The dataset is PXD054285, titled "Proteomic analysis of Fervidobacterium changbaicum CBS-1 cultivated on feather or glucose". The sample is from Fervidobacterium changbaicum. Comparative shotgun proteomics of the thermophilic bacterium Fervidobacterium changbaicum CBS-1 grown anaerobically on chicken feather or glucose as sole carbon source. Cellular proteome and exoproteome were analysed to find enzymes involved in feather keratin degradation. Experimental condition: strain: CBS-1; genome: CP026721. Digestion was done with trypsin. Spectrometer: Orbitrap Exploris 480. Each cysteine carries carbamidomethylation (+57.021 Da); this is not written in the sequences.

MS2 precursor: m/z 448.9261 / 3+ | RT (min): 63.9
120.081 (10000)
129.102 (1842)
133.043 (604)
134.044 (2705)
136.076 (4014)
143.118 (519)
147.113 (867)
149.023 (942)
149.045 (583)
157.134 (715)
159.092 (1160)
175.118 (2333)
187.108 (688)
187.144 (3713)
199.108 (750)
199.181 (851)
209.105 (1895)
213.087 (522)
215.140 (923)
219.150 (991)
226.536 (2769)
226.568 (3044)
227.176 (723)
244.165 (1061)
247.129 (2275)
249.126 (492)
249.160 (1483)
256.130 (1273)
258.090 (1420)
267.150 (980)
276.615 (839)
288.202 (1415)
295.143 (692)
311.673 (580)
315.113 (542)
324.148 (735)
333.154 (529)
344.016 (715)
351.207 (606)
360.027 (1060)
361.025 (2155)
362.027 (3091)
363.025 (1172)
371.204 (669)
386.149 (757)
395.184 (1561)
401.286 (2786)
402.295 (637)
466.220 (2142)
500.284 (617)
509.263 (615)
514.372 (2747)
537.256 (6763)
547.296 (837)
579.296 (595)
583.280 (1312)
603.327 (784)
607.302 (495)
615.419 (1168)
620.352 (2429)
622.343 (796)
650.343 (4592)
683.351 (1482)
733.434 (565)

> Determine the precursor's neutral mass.
Taking the proton mass 1.00728 off the m/z and then multiplying by 3 gives 1343.756 Da.

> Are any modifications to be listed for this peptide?
No, none.

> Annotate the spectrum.
175.118 -> y1, 288.202 -> y2, 401.286 -> y3, 514.372 -> y4, 615.419 -> y5, 371.204 -> b3, 583.280 -> b5, 120.081 -> b2-H2O^2

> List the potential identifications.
{"KQNPDFTLLIR": "99%"}

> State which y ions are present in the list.
y1, y2, y3, y4 and y5.

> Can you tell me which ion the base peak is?
m/z 120.081 is assigned as b2-H2O^2, that is, the first 2 residues (KQ), charge 2+ after loss of water.

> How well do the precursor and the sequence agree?
The m/z calculates to 448.9260, so the error is +0.2 ppm.

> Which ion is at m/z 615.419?
The peak at m/z 615.419 is assigned to y5, which represents the last 5 residues (TLLIR), charge 1+.